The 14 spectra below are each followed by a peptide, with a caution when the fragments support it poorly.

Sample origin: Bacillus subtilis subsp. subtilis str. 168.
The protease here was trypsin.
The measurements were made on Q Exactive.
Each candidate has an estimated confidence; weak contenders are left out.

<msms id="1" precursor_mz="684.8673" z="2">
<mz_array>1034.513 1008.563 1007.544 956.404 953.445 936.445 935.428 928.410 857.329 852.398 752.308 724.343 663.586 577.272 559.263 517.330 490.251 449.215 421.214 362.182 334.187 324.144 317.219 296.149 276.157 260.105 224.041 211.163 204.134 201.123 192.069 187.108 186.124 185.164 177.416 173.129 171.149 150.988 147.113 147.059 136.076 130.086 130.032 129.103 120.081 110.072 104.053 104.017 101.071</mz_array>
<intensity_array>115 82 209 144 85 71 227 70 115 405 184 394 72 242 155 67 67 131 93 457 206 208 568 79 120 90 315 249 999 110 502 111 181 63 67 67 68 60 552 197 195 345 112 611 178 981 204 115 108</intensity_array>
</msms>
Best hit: (pyro)-QLHSQFQTVLGK 0.99
Share of listed intensity explained: 68% | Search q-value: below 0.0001
What each peak is: 101.071 imm. Q; 110.072 imm. H; 120.081 imm. F; 129.103 y1-H2O; 130.086 y1-NH3; 147.113 y1; 173.129 internal-TV-CO; 186.124 y2-H2O; 187.108 y2-NH3; 201.123 internal-TV; 204.134 y2; 317.219 y3; 334.187 a3; 362.182 b3; 449.215 b4; 517.330 y5; 559.263 b5-H2O; 577.272 b5; 724.343 b6; 852.398 b7; 935.428 b8-H2O; 953.445 b8; 1007.544 y9; 1034.513 b9-H2O

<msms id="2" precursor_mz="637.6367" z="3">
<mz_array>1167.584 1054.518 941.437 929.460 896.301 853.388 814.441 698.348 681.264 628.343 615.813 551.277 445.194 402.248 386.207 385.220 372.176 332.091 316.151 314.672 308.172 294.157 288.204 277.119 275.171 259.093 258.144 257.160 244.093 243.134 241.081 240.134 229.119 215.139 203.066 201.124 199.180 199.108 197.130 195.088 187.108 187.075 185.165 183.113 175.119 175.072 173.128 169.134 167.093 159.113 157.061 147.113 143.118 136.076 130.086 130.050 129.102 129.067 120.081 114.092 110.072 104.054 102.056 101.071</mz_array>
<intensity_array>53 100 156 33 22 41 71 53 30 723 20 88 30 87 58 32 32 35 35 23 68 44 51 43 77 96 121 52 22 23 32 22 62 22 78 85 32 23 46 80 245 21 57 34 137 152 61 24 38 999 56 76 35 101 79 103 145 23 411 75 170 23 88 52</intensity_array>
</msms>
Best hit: DSM(ox)TVGHIINEFFEQK 0.99
Share of listed intensity explained: 36% | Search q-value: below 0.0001
What each peak is: 101.071 imm. Q; 102.056 imm. E; 104.054 imm. M; 110.072 imm. H; 120.081 imm. F; 129.102 y1-H2O; 130.086 y1-NH3; 147.113 y1; 175.072 a2; 203.066 b2; 257.160 y2-H2O; 258.144 y2-NH3; 275.171 y2; 294.157 internal-VGH; 308.172 internal-GHI; 332.091 b3-H2O; 386.207 y3-H2O; 551.277 y4; 698.348 y5; 941.437 y7; 1054.518 y8; 1167.584 y9

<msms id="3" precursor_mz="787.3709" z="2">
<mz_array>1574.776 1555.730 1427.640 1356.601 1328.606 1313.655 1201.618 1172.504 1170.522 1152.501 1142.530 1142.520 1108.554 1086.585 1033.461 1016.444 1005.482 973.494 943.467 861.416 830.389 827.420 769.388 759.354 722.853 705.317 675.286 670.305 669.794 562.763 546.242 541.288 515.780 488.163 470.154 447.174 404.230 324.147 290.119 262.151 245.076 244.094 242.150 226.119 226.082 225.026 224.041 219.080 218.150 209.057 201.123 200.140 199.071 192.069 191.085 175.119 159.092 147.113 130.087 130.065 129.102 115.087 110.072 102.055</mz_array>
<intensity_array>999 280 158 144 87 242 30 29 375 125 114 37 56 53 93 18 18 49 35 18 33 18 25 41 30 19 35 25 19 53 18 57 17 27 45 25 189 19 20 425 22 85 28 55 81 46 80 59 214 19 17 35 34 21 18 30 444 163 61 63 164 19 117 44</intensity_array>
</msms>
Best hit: ENEDIFREHWAK 0.99
Share of listed intensity explained: 50% | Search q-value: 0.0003
What each peak is: 102.055 a1; 110.072 imm. H; 129.102 y1-H2O; 130.087 y1-NH3; 147.113 y1; 159.092 imm. W; 200.140 y2-H2O; 201.123 y2-NH3; 218.150 y2; 226.082 b2-H2O; 244.094 b2; 245.076 internal-ED; 324.147 internal-HW; 404.230 y3; 470.154 b4-H2O; 488.163 b4; 541.288 y4; 669.794 b10-H2O²⁺; 705.317 b11-H2O²⁺; 722.853 y11²⁺; 973.494 y7; 1033.461 b8; 1086.585 y8; 1142.520 a9; 1152.501 b9-H2O; 1170.522 b9; 1201.618 y9; 1328.606 a10; 1356.601 b10; 1427.640 b11

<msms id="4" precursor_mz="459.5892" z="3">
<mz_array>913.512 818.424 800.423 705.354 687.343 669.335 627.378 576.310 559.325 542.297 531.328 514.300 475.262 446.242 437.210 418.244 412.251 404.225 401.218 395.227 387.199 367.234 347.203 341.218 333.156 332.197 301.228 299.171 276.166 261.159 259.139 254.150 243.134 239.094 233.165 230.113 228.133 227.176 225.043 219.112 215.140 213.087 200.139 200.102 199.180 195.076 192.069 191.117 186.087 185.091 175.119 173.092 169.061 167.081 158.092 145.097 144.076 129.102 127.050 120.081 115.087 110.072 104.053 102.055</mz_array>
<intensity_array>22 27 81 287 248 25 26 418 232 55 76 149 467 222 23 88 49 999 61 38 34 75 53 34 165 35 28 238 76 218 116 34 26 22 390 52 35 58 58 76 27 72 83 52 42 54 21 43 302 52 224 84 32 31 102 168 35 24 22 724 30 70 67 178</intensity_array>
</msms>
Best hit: LFANLLETAGATR 0.99
Share of listed intensity explained: 86% | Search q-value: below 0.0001
What each peak is: 102.055 imm. E; 120.081 imm. F; 145.097 internal-TA-CO; 158.092 y1-NH3; 173.092 internal-TA; 175.119 y1; 186.087 internal-AN; 191.117 internal-FA-CO; 199.180 internal-LL-CO; 200.102 internal-AGA; 200.139 internal-NL-CO; 215.140 internal-LE-CO; 219.112 internal-FA; 227.176 internal-LL; 228.133 internal-NL; 230.113 internal-TAG; 233.165 a2; 243.134 internal-LE; 259.139 y2-NH3; 261.159 b2; 276.166 y2; 299.171 internal-ANL; 332.197 b3; 333.156 internal-FAN; 341.218 internal-NLL; 347.203 y3; 387.199 y4-NH3; 404.225 y4; 418.244 a4; 446.242 b4; 475.262 y5; 531.328 a5; 542.297 b5-NH3; 559.325 b5; 576.310 y6; 687.343 y7-H2O; 705.354 y7; 800.423 y8-H2O; 913.512 y9-H2O

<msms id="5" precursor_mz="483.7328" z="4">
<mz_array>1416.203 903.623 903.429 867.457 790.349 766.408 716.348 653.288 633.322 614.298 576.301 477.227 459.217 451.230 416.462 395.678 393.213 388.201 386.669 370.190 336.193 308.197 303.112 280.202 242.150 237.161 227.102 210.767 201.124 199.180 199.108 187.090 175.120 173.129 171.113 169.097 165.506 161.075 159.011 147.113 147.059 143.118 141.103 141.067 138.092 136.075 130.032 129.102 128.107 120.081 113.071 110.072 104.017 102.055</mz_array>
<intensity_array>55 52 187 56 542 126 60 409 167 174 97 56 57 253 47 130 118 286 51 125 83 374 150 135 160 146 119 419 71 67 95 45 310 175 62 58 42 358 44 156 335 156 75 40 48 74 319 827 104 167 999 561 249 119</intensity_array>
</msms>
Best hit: GMKAPEC[+71.0371]AGIIHSDFER 0.90
What each peak is: 102.055 imm. E; 110.072 imm. H; 120.081 imm. F; 161.075 a2; 175.120 y1; 242.150 internal-AGI; 303.112 internal-C[+71.0371]AG; 370.190 b4-H2O; 386.669 y6-H2O²⁺; 388.201 b4; 395.678 y6²⁺; 451.230 y3; 614.298 b6; 653.288 y5; 790.349 y6; 903.429 y7

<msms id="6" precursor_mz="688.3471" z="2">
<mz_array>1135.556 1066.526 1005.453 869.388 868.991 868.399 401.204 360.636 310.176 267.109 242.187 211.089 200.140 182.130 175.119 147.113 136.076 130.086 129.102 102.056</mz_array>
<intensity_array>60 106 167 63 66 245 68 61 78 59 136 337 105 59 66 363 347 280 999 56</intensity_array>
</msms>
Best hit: LKEHGLDSDAYK 0.90
Share of listed intensity explained: 76% | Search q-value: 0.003
What each peak is: 102.056 imm. E; 129.102 y1-H2O; 130.086 y1-NH3; 136.076 imm. Y; 147.113 y1; 242.187 b2; 267.109 internal-EH; 310.176 y2; 868.399 y8; 1005.453 y9; 1066.526 b10

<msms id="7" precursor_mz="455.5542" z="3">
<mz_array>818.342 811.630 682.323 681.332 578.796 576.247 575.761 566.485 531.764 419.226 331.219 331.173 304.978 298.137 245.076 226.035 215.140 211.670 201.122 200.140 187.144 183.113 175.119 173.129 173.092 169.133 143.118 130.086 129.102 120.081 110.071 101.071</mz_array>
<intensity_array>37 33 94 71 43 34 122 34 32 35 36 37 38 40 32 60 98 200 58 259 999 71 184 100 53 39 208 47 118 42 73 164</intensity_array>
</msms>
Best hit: TLDSIMDEERR 0.90
Share of listed intensity explained: 50% | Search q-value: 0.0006
What each peak is: 173.129 internal-SI-CO; 175.119 y1; 183.113 internal-SI-H2O; 187.144 a2; 201.122 internal-SI; 215.140 b2; 245.076 internal-DE; 331.219 y2; 575.761 y9²⁺; 818.342 y6-NH3

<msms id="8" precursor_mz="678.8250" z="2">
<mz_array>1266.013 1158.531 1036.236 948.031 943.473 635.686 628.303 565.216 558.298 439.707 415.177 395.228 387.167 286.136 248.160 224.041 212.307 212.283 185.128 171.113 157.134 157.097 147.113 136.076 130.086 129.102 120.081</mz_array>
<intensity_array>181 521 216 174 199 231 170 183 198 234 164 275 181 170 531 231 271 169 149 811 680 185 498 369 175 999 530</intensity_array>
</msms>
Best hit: TPSENAQAYFTK 0.99
Share of listed intensity explained: 62% | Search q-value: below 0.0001
What each peak is: 120.081 imm. F; 129.102 y1-H2O; 130.086 y1-NH3; 136.076 imm. Y; 147.113 y1; 171.113 a2; 248.160 y2; 286.136 b3; 395.228 y3; 415.177 b4; 558.298 y4; 628.303 y11²⁺; 1158.531 y10

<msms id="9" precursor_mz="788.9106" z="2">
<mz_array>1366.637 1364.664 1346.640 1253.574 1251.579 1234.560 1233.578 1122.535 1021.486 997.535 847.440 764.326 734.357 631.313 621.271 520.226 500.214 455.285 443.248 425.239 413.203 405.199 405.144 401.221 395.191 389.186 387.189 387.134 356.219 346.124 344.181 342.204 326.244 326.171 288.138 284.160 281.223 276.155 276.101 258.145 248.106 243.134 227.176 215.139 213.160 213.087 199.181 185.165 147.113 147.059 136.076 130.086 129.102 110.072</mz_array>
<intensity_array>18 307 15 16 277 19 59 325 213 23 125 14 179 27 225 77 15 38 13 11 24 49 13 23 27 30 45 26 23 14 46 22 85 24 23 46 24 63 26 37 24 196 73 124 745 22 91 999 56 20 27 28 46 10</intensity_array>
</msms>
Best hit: VIIETC[+71.0371]LLTDEEK 0.90
What each peak is: 129.102 y1-H2O; 130.086 y1-NH3; 147.113 y1; 185.165 a2; 199.181 internal-II-CO; 213.160 b2; 215.139 internal-LT; 227.176 internal-II; 243.134 internal-IE; 248.106 internal-TC[+71.0371]-CO; 258.145 y2-H2O; 276.101 internal-TC[+71.0371]; 276.155 y2; 288.138 internal-C[+71.0371]L; 326.171 internal-IET-H2O; 326.244 b3; 344.181 internal-IET; 346.124 internal-TDE; 356.219 internal-IIE; 387.134 internal-ETC[+71.0371]-H2O; 387.189 y3-H2O; 389.186 internal-TC[+71.0371]L; 401.221 internal-C[+71.0371]LL; 405.144 internal-ETC[+71.0371]; 405.199 y3; 443.248 internal-LLTD; 455.285 b4; 520.226 y4; 621.271 y5; 734.357 y6; 847.440 y7; 1021.486 y8; 1122.535 y9; 1233.578 y10-H2O; 1234.560 y10-NH3; 1251.579 y10; 1346.640 y11-H2O; 1364.664 y11

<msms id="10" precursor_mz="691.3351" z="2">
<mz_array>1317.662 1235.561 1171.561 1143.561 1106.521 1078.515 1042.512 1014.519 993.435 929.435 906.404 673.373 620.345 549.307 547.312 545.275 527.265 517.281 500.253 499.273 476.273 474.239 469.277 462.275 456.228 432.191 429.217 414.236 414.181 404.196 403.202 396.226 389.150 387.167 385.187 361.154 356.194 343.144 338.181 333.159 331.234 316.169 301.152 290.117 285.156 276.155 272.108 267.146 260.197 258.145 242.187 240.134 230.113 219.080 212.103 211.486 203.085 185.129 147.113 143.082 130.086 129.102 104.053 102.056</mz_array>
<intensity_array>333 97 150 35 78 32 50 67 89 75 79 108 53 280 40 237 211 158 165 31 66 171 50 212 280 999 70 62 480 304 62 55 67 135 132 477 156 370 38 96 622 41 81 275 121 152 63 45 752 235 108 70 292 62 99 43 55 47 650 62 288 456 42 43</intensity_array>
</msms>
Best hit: STDRDM(ox)IASLEK 0.90
Share of listed intensity explained: 22% | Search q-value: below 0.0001
What each peak is: 102.056 imm. E; 104.053 imm. M; 129.102 y1-H2O; 130.086 y1-NH3; 147.113 y1; 258.145 y2-H2O; 276.155 y2; 476.273 y4; 547.312 y5; 906.404 b8; 929.435 b9-CH4SO; 993.435 b9; 1106.521 b10; 1171.561 b11-CH4SO; 1235.561 b11

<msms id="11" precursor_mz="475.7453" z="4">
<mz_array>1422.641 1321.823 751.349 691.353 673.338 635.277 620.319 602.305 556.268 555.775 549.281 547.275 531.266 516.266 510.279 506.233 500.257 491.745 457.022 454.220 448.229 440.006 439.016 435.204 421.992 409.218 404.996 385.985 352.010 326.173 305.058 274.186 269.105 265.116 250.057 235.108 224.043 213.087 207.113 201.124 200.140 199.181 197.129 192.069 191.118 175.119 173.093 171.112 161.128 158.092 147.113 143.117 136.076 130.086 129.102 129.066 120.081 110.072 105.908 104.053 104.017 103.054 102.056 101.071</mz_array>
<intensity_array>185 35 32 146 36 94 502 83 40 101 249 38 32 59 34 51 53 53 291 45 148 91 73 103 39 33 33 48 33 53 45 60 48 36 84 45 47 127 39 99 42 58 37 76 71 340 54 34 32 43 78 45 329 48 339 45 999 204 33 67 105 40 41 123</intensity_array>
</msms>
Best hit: KIMHM[+15.9949]PDLQVAATC[+71.0371]VR 0.75 / KIM[+15.9949]HMPDLQVAATC[+71.0371]VR 0.15
These differ only in where the modification sits.
What each peak is, assuming the first: 101.071 imm. Q; 104.053 imm. M; 110.072 imm. H; 158.092 y1-NH3; 175.119 y1; 274.186 y2; 326.173 internal-PDL; 435.204 b7²⁺; 448.229 y3; 491.745 b8²⁺; 510.279 b4; 531.266 y4-H2O; 549.281 y4; 555.775 b9²⁺; 602.305 y5-H2O; 620.319 y5; 673.338 y6-H2O; 691.353 y6

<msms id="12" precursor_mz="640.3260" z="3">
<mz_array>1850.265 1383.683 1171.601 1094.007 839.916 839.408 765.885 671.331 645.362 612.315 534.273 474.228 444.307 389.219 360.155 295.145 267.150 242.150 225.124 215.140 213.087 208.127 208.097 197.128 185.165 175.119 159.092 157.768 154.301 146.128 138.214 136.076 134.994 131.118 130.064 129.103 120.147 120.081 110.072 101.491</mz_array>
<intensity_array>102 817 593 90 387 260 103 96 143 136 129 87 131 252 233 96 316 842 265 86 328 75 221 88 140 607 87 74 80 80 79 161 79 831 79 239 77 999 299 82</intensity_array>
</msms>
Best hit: IQFFPDFFNFGDLRR 0.90
Share of listed intensity explained: 63% | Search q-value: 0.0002
What each peak is: 120.081 imm. F; 175.119 y1; 213.087 internal-PD; 225.124 b2-NH3; 242.150 b2; 267.150 internal-FF-CO; 295.145 internal-FF; 360.155 internal-FPD; 389.219 b3; 444.307 y3; 765.885 y12²⁺; 839.408 y13²⁺; 839.916 y13²⁺ iso1; 1171.601 y9; 1383.683 y11

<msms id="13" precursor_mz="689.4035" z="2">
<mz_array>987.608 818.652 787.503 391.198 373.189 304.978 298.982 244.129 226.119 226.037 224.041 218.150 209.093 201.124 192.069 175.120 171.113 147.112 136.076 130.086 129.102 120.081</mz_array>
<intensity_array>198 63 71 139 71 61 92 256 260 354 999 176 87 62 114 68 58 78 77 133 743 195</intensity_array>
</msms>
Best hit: DKFSLLLTEIAK 0.90
Share of listed intensity explained: 53% | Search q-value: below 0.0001
What each peak is: 120.081 imm. F; 129.102 y1-H2O; 130.086 y1-NH3; 147.112 y1; 201.124 y2-NH3; 218.150 y2; 226.119 b2-H2O; 244.129 b2; 373.189 b3-H2O; 391.198 b3; 987.608 y9

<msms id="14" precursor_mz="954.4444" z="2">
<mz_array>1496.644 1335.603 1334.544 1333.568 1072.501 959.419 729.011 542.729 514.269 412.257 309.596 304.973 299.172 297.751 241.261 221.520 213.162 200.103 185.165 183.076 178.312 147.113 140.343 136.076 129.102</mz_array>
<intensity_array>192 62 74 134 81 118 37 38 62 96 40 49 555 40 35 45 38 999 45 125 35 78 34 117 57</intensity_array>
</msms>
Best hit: AQVLYSC[+71.0371]IDESNGFYK 0.90
What each peak is: 129.102 y1-H2O; 136.076 imm. Y; 147.113 y1; 183.076 b2-NH3; 185.165 internal-VL-CO; 200.103 b2; 213.162 internal-VL; 299.172 b3; 412.257 b4; 514.269 y4; 959.419 y8; 1072.501 y9; 1333.568 y11; 1496.644 y12